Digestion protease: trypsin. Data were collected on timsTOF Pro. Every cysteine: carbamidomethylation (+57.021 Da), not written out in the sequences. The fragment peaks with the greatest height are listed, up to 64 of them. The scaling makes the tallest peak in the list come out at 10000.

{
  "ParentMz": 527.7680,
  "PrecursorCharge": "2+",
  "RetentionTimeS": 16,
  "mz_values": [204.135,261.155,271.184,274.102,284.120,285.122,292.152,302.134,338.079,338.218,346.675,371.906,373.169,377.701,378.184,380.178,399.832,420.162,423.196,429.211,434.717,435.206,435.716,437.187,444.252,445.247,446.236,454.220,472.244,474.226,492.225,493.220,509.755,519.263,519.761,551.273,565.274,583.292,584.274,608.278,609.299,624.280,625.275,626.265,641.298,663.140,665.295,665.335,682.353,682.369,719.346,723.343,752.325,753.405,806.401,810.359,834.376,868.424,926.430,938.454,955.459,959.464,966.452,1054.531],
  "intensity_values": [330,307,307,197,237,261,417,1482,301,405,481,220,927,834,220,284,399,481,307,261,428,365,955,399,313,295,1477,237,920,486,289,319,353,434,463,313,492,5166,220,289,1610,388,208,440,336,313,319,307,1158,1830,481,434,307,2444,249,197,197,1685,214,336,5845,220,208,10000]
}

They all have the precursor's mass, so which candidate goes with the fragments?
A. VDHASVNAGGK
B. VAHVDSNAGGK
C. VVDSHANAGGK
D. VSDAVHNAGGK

Option D, VSDAVHNAGGK. b and y ions matched in the spectrum: 7 for A, 6 for B, 6 for C and 15 for D.

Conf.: 0.99
Assignments: {"1054.531": "precursor", "955.459": "y10", "583.292": "y6", "753.405": "y8", "682.369": "y7", "868.424": "y9", "609.299": "b6", "302.134": "b3", "446.236": "y5", "373.169": "b4", "472.244": "b5", "519.761": "precursor-NH3^2+ 13C", "519.263": "precursor-NH3^2+", "723.343": "b7", "434.717": "y9^2+", "292.152": "y6^2+", "204.135": "y2", "261.155": "y3", "423.196": "internal DAVH", "665.335": "y7-NH3", "429.211": "y5-NH3", "284.120": "b3-H2O", "274.102": "internal SDA", "834.376": "b9-NH3"}